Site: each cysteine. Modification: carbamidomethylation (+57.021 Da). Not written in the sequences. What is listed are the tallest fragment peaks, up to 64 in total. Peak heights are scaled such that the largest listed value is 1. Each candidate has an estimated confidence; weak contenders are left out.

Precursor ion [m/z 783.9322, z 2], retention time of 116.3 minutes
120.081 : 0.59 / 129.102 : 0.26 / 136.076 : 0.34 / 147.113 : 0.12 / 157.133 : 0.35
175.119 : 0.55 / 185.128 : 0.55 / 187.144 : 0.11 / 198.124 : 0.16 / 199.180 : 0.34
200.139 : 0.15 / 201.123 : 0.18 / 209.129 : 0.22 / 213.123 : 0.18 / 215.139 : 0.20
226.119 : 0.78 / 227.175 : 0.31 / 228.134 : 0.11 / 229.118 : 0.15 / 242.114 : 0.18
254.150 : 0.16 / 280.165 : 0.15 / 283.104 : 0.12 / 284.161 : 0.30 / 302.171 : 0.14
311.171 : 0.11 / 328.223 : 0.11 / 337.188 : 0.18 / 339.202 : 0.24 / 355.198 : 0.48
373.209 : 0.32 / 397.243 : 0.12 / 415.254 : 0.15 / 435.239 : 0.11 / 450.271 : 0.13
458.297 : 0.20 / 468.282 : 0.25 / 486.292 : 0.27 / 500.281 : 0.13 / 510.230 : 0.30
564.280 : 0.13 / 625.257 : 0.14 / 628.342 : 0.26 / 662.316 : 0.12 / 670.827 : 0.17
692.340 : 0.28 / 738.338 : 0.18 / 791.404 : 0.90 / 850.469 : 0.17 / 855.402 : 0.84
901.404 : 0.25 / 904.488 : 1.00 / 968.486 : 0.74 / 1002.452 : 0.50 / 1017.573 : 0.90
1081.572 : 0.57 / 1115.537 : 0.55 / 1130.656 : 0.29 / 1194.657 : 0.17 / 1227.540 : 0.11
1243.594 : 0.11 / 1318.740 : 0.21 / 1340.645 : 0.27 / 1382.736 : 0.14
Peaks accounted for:
- 175.12: y1 +R
- 435.24: y3 +LM[+15.9949]
- 564.28: y4 +E
- 692.34: y5 +Q
- 855.40: y6 +Y
- 968.49: y7 +L
- 1081.57: y8 +L
- 1194.66: y9 +L
- 1382.74: y11 +ST
- 185.13: b2 +IA
- 373.21: b4 +ST
- 486.29: b5 +L
- 500.28: y4-CH4SO
- 628.34: y5-CH4SO
- 791.40: y6-CH4SO
- 904.49: y7-CH4SO
- 1017.57: y8-CH4SO
- 1130.66: y9-CH4SO
- 1318.74: y11-CH4SO
- 254.15: b3-H2O
- 355.20: b4-H2O
- 468.28: b5-H2O
- 157.13: a2
- 458.30: a5
- 284.16: int STL-H2O
- 302.17: int STL
- 328.22: int TLL
- 415.25: int STLL
- 136.08: Y immonium
Leading candidate: IASTLLLYQELM[+15.9949]R 0.99
PTMs: oxidation on M12
Theoretical neutral mass: 1565.8487 Da
Bond coverage: 9 of 12
Taxon: Homo sapiens
Order taken from the database: I1-A2, S3-T4, L11-M12

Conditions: The sample derives from Homo sapiens. Recorded for this sample: strain: MOLM-14; material: cells; genotype: NRAS G12C; extract: multiplexed kinase inhibitor bead enrichment. Enzymatic digestion was performed using trypsin. The mass spectrometer used was Q Exactive HF, with HCD as the fragmentation method.